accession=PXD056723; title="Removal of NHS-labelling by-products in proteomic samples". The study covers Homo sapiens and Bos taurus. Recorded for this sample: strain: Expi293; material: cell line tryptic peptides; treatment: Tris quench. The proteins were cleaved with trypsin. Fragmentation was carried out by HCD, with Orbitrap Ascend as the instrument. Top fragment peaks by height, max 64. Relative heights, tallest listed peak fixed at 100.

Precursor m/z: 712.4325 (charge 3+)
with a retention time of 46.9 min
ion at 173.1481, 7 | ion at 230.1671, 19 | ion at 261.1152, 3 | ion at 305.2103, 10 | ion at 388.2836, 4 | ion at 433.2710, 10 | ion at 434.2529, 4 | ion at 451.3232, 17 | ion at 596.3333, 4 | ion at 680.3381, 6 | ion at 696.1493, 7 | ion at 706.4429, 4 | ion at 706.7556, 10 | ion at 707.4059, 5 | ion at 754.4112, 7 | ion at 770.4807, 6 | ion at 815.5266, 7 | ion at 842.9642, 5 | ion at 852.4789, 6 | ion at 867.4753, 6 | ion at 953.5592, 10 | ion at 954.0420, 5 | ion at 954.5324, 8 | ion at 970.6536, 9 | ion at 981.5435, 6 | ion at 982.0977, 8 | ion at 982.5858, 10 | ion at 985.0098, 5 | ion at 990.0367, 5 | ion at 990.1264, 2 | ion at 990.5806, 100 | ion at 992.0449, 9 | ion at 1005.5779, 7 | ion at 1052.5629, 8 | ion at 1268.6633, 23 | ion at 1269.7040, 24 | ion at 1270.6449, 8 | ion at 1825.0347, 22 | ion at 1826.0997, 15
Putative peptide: (+304.21)-QYTGINAISK(+304.21)K(+304.21) (prob. 99%)
Modifications: a TMTpro tag on the N-terminus, a TMTpro tag on K10 and a TMTpro tag on K11; Theoretical neutral mass: 2134.2932 Da; Measured neutral mass: 2134.276 Da; Residues whose order the peaks leave open: T3-G4, S9-K10
Peak labels:
  451.3232 y1
  305.2103 tag ion
  433.2710 b1
  706.7556 precursor-17(3+)
  970.6536 y3
  1052.5629 b7
  754.4112 b4
  867.4753 b5
  981.5435 b6
  770.4807 y9(2+)
  596.3333 b2
  706.4429 precursor-18(3+)